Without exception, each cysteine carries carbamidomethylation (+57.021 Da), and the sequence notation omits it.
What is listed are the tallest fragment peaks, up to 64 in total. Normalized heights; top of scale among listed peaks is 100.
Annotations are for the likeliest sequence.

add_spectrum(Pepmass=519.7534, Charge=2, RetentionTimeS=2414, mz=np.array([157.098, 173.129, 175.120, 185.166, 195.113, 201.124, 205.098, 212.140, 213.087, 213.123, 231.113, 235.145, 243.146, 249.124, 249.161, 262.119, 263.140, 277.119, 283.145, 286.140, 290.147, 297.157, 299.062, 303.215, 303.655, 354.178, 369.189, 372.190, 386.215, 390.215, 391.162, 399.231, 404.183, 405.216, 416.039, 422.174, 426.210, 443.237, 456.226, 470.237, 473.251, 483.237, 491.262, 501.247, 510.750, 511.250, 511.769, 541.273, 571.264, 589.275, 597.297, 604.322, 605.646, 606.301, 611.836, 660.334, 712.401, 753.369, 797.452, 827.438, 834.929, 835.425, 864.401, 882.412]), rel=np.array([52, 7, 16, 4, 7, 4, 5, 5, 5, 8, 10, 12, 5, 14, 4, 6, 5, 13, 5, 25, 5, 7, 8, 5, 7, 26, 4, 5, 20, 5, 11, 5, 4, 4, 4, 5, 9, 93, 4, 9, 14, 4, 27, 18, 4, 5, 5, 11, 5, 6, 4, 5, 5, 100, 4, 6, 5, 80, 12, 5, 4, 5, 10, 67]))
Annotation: 175.120 -> y1 +R, 386.215 -> y3 +PN, 443.237 -> y4 +G, 606.301 -> y5 +Y, 303.655 -> y5^2+, 753.369 -> y6 +F, 882.412 -> y7 +E, 157.098 -> b2 +GV, 286.140 -> b3 +E, 369.189 -> y3-17, 426.210 -> y4-17, 589.275 -> y5-17, 510.750 -> parent-18^2+, 249.124 -> int. EF-28, 277.119 -> int. EF, 511.250 -> parent-18^2+ isotope
Match: GVEFYGPNR - 0.99
Elemental formula: C47H67N13O14 | Calculated monoisotopic mass: 1037.4930 Da | Matched intensity: 60% | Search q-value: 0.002 | Neutral mass: 1037.492 Da | Termini: one end was not made by the enzyme | Order not fixed by the main ion series: G1-V2, P7-N8

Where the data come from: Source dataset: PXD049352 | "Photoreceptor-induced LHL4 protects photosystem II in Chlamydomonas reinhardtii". This sample is of Chlamydomonas reinhardtii origin. Mildly lysed cells crosslinked with DMTMM, thylakoids purified and separated by BN-PAGE; LHL4 bands excised, re-crosslinked, in-gel digested; 180 min LC gradient, Orbitrap Exploris 480, stepped HCD, charge 3-8. The peptides result from digestion with trypsin. Analysis was carried out on Orbitrap Exploris 480.